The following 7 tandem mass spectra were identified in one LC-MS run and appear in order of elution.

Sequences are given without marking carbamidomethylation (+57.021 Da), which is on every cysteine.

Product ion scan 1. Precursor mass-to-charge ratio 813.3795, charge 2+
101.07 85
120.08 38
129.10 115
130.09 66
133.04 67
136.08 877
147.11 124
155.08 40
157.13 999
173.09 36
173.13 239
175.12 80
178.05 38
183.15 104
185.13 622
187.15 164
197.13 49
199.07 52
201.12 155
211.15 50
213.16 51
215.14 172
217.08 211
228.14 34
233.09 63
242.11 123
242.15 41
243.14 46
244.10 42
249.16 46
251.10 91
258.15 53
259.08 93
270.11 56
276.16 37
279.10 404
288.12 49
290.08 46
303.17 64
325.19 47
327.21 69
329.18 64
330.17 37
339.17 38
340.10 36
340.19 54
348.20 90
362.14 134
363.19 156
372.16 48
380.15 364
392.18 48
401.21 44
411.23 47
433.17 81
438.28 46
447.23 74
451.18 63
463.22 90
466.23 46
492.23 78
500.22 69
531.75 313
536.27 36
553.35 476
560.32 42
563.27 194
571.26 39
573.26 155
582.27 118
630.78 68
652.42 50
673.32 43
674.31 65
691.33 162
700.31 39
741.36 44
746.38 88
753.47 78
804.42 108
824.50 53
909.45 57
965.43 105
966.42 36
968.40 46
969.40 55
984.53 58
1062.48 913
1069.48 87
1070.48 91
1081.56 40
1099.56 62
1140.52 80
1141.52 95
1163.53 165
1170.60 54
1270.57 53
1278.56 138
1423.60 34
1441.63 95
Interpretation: AIYDTPCIQ[+0.9840]AESEK
Est. probability: 99%
Precursor mass error: +9.5 ppm
Cleavages seen: 10 of 13
Precursor neutral mass: 1624.744 Da
Labelled peaks: [(129.10, "y1-H2O"), (130.09, "y1-NH3"), (133.04, "imm. C(cam)"), (136.08, "imm. Y"), (147.11, "y1"), (157.13, "a2"), (185.13, "b2"), (199.07, "internal-DT-H2O"), (215.14, "internal-IQ[+0.9840]-CO"), (217.08, "internal-DT"), (243.14, "internal-IQ[+0.9840]"), (251.10, "internal-YD-CO"), (258.15, "y2-H2O"), (270.11, "internal-AES-H2O"), (276.16, "y2"), (279.10, "internal-YD"), (288.12, "internal-AES"), (348.20, "b3"), (362.14, "internal-YDT-H2O"), (363.19, "y3"), (380.15, "internal-YDT"), (392.18, "internal-IYD"), (463.22, "b4"), (492.23, "y4"), (500.22, "internal-PCIQ[+0.9840]"), (531.75, "y9++"), (563.27, "y5"), (571.26, "internal-PCIQ[+0.9840]A"), (573.26, "y10-H2O++"), (582.27, "y10++"), (630.78, "y11-H2O++"), (674.31, "y6-H2O"), (700.31, "internal-PCIQ[+0.9840]AE"), (965.43, "y8"), (1062.48, "y9"), (1163.53, "y10"), (1278.56, "y11"), (1423.60, "y12-H2O"), (1441.63, "y12")]

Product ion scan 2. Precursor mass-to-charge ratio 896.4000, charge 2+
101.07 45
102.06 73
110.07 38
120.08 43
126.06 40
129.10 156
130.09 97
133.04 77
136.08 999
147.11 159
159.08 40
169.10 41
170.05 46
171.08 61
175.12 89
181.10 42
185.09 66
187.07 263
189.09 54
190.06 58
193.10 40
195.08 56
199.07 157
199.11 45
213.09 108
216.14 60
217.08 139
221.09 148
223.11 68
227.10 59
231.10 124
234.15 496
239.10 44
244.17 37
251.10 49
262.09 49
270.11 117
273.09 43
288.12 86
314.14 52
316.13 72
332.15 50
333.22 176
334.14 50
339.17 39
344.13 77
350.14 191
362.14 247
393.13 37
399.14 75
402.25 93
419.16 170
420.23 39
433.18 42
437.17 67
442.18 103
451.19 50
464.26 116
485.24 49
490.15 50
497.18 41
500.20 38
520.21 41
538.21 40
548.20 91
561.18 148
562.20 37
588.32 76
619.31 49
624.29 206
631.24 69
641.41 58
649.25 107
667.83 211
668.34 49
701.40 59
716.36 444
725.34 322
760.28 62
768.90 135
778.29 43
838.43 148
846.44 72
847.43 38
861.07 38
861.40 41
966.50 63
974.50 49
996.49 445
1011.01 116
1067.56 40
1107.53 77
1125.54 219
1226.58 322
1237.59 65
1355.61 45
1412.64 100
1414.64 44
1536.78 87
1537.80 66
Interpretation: ESYGQ[+0.9840]TETGLTCMVSK
Est. probability: 99%
Precursor mass error: +8.5 ppm
Cleavages seen: 12 of 15
Precursor neutral mass: 1790.785 Da
Labelled peaks: [(102.06, "a1"), (129.10, "y1-H2O"), (130.09, "y1-NH3"), (133.04, "imm. C(cam)"), (136.08, "imm. Y"), (147.11, "y1"), (159.08, "internal-TG"), (187.07, "internal-GQ[+0.9840]"), (189.09, "a2"), (193.10, "internal-YG-CO"), (199.07, "b2-H2O"), (213.09, "internal-Q[+0.9840]T-H2O"), (216.14, "y2-H2O"), (217.08, "b2"), (221.09, "internal-YG"), (223.11, "internal-SY-CO"), (231.10, "internal-Q[+0.9840]T"), (234.15, "y2"), (251.10, "internal-SY"), (262.09, "internal-TC"), (270.11, "internal-GQ[+0.9840]T-H2O"), (288.12, "internal-GQ[+0.9840]T"), (314.14, "internal-TET-H2O"), (332.15, "internal-TET"), (333.22, "y3"), (350.14, "internal-YGQ[+0.9840]"), (362.14, "b3-H2O"), (393.13, "internal-TCM"), (419.16, "b4-H2O"), (437.17, "b4"), (451.19, "internal-YGQ[+0.9840]T"), (464.26, "y4"), (548.20, "b5-H2O"), (624.29, "y5"), (649.25, "b6-H2O"), (725.34, "y6"), (778.29, "b7-H2O"), (996.49, "y9"), (1107.53, "y10-H2O"), (1125.54, "y10"), (1226.58, "y11"), (1412.64, "y13")]

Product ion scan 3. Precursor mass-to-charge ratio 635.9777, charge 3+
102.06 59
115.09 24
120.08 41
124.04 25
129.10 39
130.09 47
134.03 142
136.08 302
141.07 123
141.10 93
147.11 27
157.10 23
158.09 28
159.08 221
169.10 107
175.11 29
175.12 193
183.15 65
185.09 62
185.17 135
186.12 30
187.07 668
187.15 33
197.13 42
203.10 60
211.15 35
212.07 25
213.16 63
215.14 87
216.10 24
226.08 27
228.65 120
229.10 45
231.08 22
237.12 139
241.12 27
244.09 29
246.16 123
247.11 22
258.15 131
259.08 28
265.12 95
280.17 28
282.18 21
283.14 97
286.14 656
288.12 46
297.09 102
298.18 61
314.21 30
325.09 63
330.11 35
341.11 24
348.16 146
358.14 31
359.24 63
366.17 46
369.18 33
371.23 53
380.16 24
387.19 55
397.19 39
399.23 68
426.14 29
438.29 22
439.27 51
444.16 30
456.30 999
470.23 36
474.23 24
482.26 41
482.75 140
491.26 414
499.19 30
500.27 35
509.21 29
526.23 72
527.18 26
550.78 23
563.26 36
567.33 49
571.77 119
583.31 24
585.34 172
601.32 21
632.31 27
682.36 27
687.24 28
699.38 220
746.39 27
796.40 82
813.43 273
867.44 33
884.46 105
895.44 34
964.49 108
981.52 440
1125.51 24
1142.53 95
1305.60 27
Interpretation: GEVITTYCPANNEPIAR at M+1
Est. probability: 90%
Cleavages seen: 14 of 16
Precursor neutral mass: 1904.911 Da (M+1 peak)
Labelled peaks: [(102.06, "imm. E"), (136.08, "imm. Y"), (141.10, "internal-PA-CO"), (158.09, "y1-NH3"), (159.08, "a2"), (169.10, "internal-PA"), (175.11, "internal-TT-CO"), (175.12, "y1"), (183.15, "internal-PI-CO"), (185.09, "internal-TT-H2O"), (185.17, "internal-VI-CO"), (187.07, "b2"), (187.15, "internal-IT-CO"), (197.13, "internal-IT-H2O"), (203.10, "internal-TT"), (211.15, "internal-PI"), (213.16, "internal-VI"), (215.14, "internal-IT"), (216.10, "internal-NE-CO"), (226.08, "internal-NE-H2O"), (228.65, "y4++"), (229.10, "internal-NN"), (237.12, "internal-TY-CO"), (244.09, "internal-NE"), (246.16, "y2"), (247.11, "internal-TY-H2O"), (258.15, "a3"), (265.12, "internal-TY"), (282.18, "internal-PIA"), (283.14, "internal-PAN"), (286.14, "b3"), (314.21, "internal-VIT"), (348.16, "internal-TTY-H2O"), (358.14, "internal-NNE"), (359.24, "y3"), (366.17, "internal-TTY"), (371.23, "a4"), (397.19, "internal-PANN"), (399.23, "b4"), (438.29, "y4-H2O"), (439.27, "y4-NH3"), (456.30, "y4"), (482.26, "b5-H2O"), (482.75, "y9-NH3++"), (491.26, "y9++"), (500.27, "b5"), (526.23, "internal-PANNE"), (567.33, "y5-H2O"), (583.31, "b6-H2O"), (585.34, "y5"), (601.32, "b6"), (682.36, "y6-NH3"), (699.38, "y6"), (796.40, "y7-NH3"), (813.43, "y7"), (867.44, "y8-NH3"), (884.46, "y8"), (964.49, "y9-NH3"), (981.52, "y9")]

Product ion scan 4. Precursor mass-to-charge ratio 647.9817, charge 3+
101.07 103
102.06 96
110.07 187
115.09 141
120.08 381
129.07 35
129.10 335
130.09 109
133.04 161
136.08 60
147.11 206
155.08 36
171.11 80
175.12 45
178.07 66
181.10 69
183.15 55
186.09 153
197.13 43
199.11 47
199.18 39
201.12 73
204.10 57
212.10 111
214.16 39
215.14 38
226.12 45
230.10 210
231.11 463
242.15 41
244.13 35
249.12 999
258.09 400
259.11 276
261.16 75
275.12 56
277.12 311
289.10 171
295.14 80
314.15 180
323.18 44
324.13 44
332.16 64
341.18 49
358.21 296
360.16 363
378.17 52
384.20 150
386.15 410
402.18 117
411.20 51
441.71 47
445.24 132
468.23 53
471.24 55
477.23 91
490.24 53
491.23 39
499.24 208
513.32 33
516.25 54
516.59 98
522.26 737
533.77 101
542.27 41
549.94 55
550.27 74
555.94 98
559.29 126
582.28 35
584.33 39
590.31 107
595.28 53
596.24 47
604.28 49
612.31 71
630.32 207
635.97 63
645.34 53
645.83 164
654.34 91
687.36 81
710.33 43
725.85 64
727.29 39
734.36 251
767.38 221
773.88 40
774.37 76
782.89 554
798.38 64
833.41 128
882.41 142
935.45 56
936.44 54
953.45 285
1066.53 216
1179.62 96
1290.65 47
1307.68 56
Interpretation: Q[+0.9840]FTPCQLLADHANSPNK
Est. probability: 99%
Precursor mass error: +9.4 ppm
Cleavages seen: 15 of 16
Precursor neutral mass: 1940.923 Da
Labelled peaks: [(101.07, "imm. Q"), (102.06, "a1"), (110.07, "imm. H"), (120.08, "imm. F"), (129.10, "y1-H2O"), (130.09, "y1-NH3"), (133.04, "imm. C(cam)"), (147.11, "y1"), (171.11, "internal-TP-CO"), (181.10, "internal-TP-H2O"), (199.11, "internal-TP"), (212.10, "internal-PN"), (214.16, "internal-QL-CO"), (230.10, "internal-PC-CO"), (242.15, "internal-QL"), (244.13, "y2-NH3"), (249.12, "a2"), (258.09, "internal-PC"), (259.11, "b2-H2O"), (261.16, "y2"), (277.12, "b2"), (289.10, "internal-CQ"), (324.13, "internal-ADH"), (341.18, "y3-NH3"), (358.21, "y3"), (360.16, "b3-H2O"), (378.17, "b3"), (384.20, "y7++"), (386.15, "internal-PCQ"), (402.18, "internal-CQL"), (441.71, "y8++"), (445.24, "y4"), (468.23, "y9-H2O++"), (477.23, "y9++"), (499.24, "internal-PCQL"), (522.26, "y14+++"), (533.77, "y10++"), (555.94, "y15+++"), (559.29, "y5"), (590.31, "y11++"), (612.31, "y6-H2O"), (630.32, "y6"), (645.34, "y12-H2O++"), (645.83, "y12-NH3++"), (654.34, "y12++"), (725.85, "y13-NH3++"), (734.36, "y13++"), (767.38, "y7"), (773.88, "y14-H2O++"), (774.37, "y14-NH3++"), (782.89, "y14++"), (833.41, "y15++"), (882.41, "y8"), (935.45, "y9-H2O"), (953.45, "y9"), (1066.53, "y10"), (1179.62, "y11"), (1290.65, "y12-NH3"), (1307.68, "y12")]

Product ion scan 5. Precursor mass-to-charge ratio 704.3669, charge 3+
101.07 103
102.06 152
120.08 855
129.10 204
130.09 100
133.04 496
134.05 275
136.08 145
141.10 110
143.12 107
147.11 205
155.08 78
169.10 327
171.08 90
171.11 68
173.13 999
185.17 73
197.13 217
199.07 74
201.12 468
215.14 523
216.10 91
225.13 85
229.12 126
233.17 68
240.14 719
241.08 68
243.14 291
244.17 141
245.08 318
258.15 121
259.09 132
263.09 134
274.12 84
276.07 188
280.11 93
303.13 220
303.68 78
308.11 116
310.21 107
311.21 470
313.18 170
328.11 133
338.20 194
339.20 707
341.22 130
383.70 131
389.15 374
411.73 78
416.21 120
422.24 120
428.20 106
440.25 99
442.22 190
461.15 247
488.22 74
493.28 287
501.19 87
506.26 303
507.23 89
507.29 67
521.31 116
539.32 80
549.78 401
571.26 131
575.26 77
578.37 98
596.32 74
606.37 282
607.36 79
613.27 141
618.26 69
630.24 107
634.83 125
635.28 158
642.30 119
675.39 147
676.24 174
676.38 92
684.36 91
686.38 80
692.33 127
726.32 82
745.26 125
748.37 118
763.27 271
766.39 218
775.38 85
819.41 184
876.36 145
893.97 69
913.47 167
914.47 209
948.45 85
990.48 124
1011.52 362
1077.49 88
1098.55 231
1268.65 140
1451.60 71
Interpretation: Q[+0.9840]LLCDLVGISPSSEHDVLK
Est. probability: 90%
Precursor mass error: +8.2 ppm
Cleavages seen: 7 of 18
Precursor neutral mass: 2110.079 Da
Labelled peaks: [(102.06, "a1"), (129.10, "y1-H2O"), (130.09, "y1-NH3"), (133.04, "imm. C(cam)"), (147.11, "y1"), (215.14, "a2"), (225.13, "b2-H2O"), (243.14, "b2"), (506.26, "y9++"), (549.78, "y10++"), (613.27, "b5-H2O"), (634.83, "y12++"), (819.41, "b15++"), (914.47, "y8"), (1011.52, "y9"), (1098.55, "y10"), (1268.65, "y12")]

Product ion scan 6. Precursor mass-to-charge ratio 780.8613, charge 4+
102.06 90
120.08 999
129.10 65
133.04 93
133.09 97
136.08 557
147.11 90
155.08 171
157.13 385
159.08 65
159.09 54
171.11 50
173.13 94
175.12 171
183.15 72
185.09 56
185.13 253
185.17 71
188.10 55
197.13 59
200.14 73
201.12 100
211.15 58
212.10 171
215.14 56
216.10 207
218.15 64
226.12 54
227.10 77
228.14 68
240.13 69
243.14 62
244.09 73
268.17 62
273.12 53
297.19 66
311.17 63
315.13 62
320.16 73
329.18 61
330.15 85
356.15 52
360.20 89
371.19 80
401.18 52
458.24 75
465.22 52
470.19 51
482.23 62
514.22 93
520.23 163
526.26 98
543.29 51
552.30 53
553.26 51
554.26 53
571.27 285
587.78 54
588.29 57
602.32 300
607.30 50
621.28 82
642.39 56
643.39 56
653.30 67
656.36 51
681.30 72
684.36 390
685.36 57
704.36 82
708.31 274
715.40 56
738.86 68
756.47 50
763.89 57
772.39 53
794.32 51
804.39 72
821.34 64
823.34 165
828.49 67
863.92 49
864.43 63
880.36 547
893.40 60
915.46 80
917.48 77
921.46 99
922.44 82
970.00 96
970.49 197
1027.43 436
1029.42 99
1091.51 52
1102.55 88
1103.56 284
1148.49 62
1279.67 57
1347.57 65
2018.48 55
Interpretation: ALADAQ[+0.9840]IPYSAVDQACVGYVFGDSTCGQR
Est. probability: 90%
Precursor mass error: +6.3 ppm
Cleavages seen: 13 of 28
Precursor neutral mass: 3119.416 Da
Labelled peaks: [(120.08, "imm. F"), (133.04, "imm. C(cam)"), (136.08, "imm. Y"), (157.13, "a2"), (159.08, "internal-SA"), (171.11, "internal-AV"), (175.12, "y1"), (183.15, "internal-IP-CO"), (185.13, "b2"), (211.15, "internal-IP"), (215.14, "internal-Q[+0.9840]I-CO"), (216.10, "internal-DQ-CO"), (243.14, "internal-Q[+0.9840]I"), (244.09, "internal-DQ"), (315.13, "internal-DQA"), (320.16, "internal-VGY"), (360.20, "y3"), (371.19, "b4"), (514.22, "y9++"), (520.23, "y4"), (553.26, "b6-H2O"), (571.27, "b6"), (621.28, "y5"), (656.36, "a7"), (684.36, "b7"), (708.31, "y6"), (823.34, "y7"), (880.36, "y8"), (1027.43, "y9"), (1102.55, "b11")]

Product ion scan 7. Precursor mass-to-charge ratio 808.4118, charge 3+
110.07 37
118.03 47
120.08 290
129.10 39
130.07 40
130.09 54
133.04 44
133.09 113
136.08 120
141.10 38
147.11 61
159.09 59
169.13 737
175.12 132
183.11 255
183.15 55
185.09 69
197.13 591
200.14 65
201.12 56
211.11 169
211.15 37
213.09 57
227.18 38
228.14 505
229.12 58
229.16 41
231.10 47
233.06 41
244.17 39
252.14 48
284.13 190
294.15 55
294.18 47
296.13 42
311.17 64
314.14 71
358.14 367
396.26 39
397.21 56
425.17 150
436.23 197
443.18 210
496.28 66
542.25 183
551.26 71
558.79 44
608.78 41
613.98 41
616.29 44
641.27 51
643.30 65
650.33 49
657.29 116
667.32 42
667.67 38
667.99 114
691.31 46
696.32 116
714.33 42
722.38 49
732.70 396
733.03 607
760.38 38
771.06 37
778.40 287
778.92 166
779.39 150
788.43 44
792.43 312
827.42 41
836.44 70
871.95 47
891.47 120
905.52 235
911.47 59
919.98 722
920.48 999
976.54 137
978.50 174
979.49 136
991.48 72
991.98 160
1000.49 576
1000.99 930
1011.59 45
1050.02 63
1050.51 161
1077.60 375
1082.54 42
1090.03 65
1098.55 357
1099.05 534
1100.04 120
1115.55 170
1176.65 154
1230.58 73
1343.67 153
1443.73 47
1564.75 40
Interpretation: INPVCPADLVIDHSIQ[+0.9840]VDFNR
Est. probability: 99%
Precursor mass error: +7.6 ppm
Cleavages seen: 15 of 20
Precursor neutral mass: 2422.214 Da
Labelled peaks: [(110.07, "imm. H"), (120.08, "imm. F"), (133.04, "imm. C(cam)"), (175.12, "y1"), (200.14, "a2"), (211.11, "b2-NH3"), (228.14, "b2"), (284.13, "internal-PAD"), (311.17, "internal-NPV"), (397.21, "internal-PADL"), (436.23, "y3"), (496.28, "internal-PADLV"), (551.26, "y4"), (558.79, "y9++"), (616.29, "y10++"), (650.33, "y5"), (722.38, "y12++"), (732.70, "y19+++"), (733.03, "y19+++ isotope"), (778.92, "y13++"), (827.42, "y14-H2O++"), (836.44, "y14++"), (871.95, "y15++"), (911.47, "y16-H2O++"), (920.48, "y16++"), (979.49, "y8"), (991.48, "y17-H2O++"), (991.98, "y17-NH3++"), (1000.49, "y17++"), (1000.99, "y17++ isotope"), (1050.02, "y18++"), (1090.03, "y19-NH3++"), (1098.55, "y19++"), (1099.05, "y19++ isotope"), (1443.73, "y12")]

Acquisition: Species of origin: Homo sapiens. Digestion: trypsin. These are HCD spectra.